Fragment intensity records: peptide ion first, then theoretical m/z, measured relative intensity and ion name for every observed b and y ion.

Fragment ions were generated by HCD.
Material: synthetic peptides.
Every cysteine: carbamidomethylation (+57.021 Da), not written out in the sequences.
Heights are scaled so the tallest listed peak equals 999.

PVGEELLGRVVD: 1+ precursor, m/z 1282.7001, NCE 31
383.193,117 [b4]
512.235,218 [b5]
625.319,292 [b6]
738.403,226 [b7]
771.472,431 [y7]
900.515,296 [y8]
951.526,439 [b9]
1050.594,157 [b10]
1149.663,999 [b11]

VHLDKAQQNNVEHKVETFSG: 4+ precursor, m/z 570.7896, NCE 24
163.071,895 [y2]
237.135,498 [b2]
310.140,75 [y3]
350.219,72 [b3]
452.730,74 [y8^2+]
505.255,87 [b13^3+]
517.251,37 [y9^2+]
517.773,45 [b9^2+]
547.953,58 [b14^3+]
566.785,424 [y10^2+]
574.794,180 [b10^2+]
580.976,35 [b15^3+]
623.990,166 [b16^3+]
624.328,209 [b11^2+]
644.313,66 [y17^3+]
657.673,321 [b17^3+]
682.008,628 [y18^3+]
688.849,53 [b12^2+]
706.696,999 [b18^3+]
727.694,52 [y19^3+]
735.706,71 [b19^3+]
757.379,43 [b13^2+]
904.452,58 [y8]

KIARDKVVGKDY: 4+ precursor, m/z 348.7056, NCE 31
182.081,193 [y1]
235.166,17 [b4^2+]
291.150,76 [y5^2+]
292.679,127 [b5^2+]
297.108,172 [y2]
356.727,116 [b6^2+]
384.212,47 [y10^3+]
404.247,22 [b11^3+]
406.261,131 [b7^2+]
421.907,185 [y11^3+]
425.203,216 [y3]
482.225,999 [y4]
484.306,321 [b9^2+]
575.814,152 [y10^2+]
581.293,377 [y5]
584.352,907 [b5]
680.361,22 [y6]
712.446,61 [b6]
811.515,26 [b7]
967.605,17 [b9]

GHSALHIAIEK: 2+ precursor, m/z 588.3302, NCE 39
147.113,290 [y1]
195.088,999 [b2]
276.155,213 [y2]
282.120,179 [b3]
302.154,412 [b6^2+]
353.157,110 [b4]
358.696,158 [b7^2+]
389.239,47 [y3]
394.214,208 [b8^2+]
460.277,209 [y4]
466.241,150 [b5]
573.361,92 [y5]
603.300,326 [b6]
710.420,76 [y6]
716.384,87 [b7]
787.421,121 [b8]
894.541,28 [y8]
900.505,24 [b9]
981.573,119 [y9]

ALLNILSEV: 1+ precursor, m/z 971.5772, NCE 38
185.128,999 [b2]
298.213,734 [b3]
334.161,40 [y3]
412.255,694 [b4]
525.340,247 [b5]